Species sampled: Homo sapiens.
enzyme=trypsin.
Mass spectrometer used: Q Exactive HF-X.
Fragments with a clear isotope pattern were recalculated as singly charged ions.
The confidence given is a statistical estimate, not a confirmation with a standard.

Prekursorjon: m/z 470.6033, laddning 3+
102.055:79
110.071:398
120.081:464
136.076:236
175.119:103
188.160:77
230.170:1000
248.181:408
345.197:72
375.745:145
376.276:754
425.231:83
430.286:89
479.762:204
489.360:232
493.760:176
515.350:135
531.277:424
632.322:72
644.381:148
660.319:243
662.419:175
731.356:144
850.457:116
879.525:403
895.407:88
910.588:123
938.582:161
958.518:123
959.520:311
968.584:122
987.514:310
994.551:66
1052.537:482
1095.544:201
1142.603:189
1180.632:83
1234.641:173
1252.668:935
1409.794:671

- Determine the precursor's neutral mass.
  1408.788 Da, obtained as 3 × (m/z − 1.00728).

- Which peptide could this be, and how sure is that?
  (+229.16)-WDEAFRK(+229.16)
How sure: secure, 99%

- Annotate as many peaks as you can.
  376.28: y_1, 375.75: y_4++, 879.53: y_5, 994.55: y_6, 531.28: b_2, 660.32: b_3, 731.36: b_4, 515.35: y_2-NH3, 662.42: y_3-NH3, 632.32: a_3, 1409.79: precursor, 102.06: imm. E, 120.08: imm. F, 230.17: intact tag